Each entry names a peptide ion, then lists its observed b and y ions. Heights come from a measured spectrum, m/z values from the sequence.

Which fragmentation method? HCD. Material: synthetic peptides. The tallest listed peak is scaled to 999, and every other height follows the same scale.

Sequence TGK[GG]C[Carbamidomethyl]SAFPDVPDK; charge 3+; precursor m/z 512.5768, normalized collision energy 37
147.11	150	y1
159.08	50	b2
262.14	180	y2
335.67	160	y6++
359.19	999	y3
360.16	20	b6++
401.21	70	b3
409.21	30	y7++
458.26	220	y4
561.24	40	b4
573.29	90	y5
648.28	10	b5
670.34	260	y6
719.31	60	b6
817.41	20	y7

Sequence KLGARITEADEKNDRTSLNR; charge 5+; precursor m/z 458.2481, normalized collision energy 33
175.12	270	y1
176.12	10	b5+++
242.19	10	b2
289.16	80	y2
368.54	70	y9+++
373.72	220	y6++
402.25	70	y3
411.55	160	y10+++
431.23	170	y7++
435.26	20	b8++
449.89	40	y11+++
470.78	20	b9++
473.57	90	y12+++
476.26	20	b13+++
488.25	999	y8++
528.30	120	b10++
550.27	20	y14+++
552.30	320	y9++
590.33	90	y5
616.82	180	y10++
629.33	40	b17+++
663.68	60	y17+++
674.33	200	y11++
682.68	360	y18+++
709.85	110	y12++
774.37	40	y13++
881.44	20	y15++

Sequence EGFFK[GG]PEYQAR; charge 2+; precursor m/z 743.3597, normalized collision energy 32
175.12	40	y1
187.07	40	b2
246.16	20	y2
334.14	70	b3
374.21	20	y3
481.21	10	b4
503.26	50	y7++
537.28	100	y4
576.79	10	y8++
666.32	40	y5
723.35	30	b5
763.37	999	y6
1005.51	140	y7
1152.58	80	y8

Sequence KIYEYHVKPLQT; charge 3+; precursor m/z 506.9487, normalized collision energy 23
120.07	500	y1
242.19	45	b2
248.12	91	y2
417.71	318	b6++
458.26	182	y4
493.28	363	y8++
534.29	136	b4
586.36	136	y5
636.36	363	b10++
639.33	545	y10++
685.42	182	y6
695.87	590	y11++
697.36	91	b5
700.39	999	b11++
933.48	91	b7

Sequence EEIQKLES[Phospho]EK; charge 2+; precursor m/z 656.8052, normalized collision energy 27
147.11	340	y1
259.09	999	b2
276.16	190	y2
372.18	300	b3
443.15	260	y3
527.76	310	y8++
685.28	270	y5
741.41	180	b6
813.38	350	y6
1054.52	340	y8

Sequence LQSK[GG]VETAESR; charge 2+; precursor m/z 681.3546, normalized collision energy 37
175.12	140	y1
242.15	300	b2
262.15	390	y2
329.18	50	b3
391.19	60	y3
462.23	140	y4
517.27	20	y8++
560.78	30	y9++
563.28	360	y5
692.32	779	y6
791.39	919	y7
1033.53	230	y8
1120.56	999	y9
1248.62	30	y10

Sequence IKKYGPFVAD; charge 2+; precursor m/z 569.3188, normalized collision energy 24
134.04	100	y1
205.08	519	y2
242.19	330	b2
304.15	90	y3
370.28	90	b3
417.75	70	b7++
451.22	10	y4
467.28	669	b8++
502.80	999	b9++
512.78	490	y9++
533.34	140	b4
548.27	100	y5
590.37	80	b5
605.29	120	y6
768.36	120	y7
834.49	150	b7
896.45	699	y8
933.56	340	b8
1004.59	20	b9
1024.55	90	y9

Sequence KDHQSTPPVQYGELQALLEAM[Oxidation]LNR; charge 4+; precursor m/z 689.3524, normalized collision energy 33
175.12	190	y1
244.13	40	b2
275.14	20	y4++
289.16	210	y2
310.66	30	y5++
375.18	30	y6++
381.19	60	b3
397.69	130	b7++
402.25	200	y3
431.73	70	y7++
446.22	140	b8++
446.89	20	b12+++
489.90	20	b13+++
495.75	140	b9++
509.25	70	b4
527.59	30	b14+++
549.28	240	y4
559.78	350	b10++
570.28	20	b15+++
593.96	40	b16+++
596.28	50	b5
620.32	759	y5
641.31	150	b11++
669.35	50	b18+++
669.83	170	b12++
697.33	440	b6
734.35	899	b13++
749.36	999	y6
790.89	350	b14++
794.38	50	b7
818.92	20	y14++
854.92	340	b15++
862.45	799	y7
882.95	60	y15++
890.44	649	b16++
891.43	300	b8
946.98	140	b17++
975.53	210	y8
990.50	180	b9
1029.54	40	y18++
1046.57	180	y9
1118.56	130	b10
1174.62	50	y10
1281.62	40	b11
1287.71	20	y11
1467.69	30	b13
1580.77	30	b14

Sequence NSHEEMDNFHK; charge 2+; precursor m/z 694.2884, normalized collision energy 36
147.11	400	y1
202.08	100	b2
284.17	999	y2
339.14	549	b3
431.24	210	y3
468.18	380	b4
545.28	350	y4
593.75	490	y9++
597.23	340	b5
621.24	50	b10++
660.31	190	y5
728.27	190	b6
791.35	310	y6
843.29	260	b7
920.39	410	y7
957.34	350	b8
1049.44	639	y8
1104.41	230	b9
1186.49	110	y9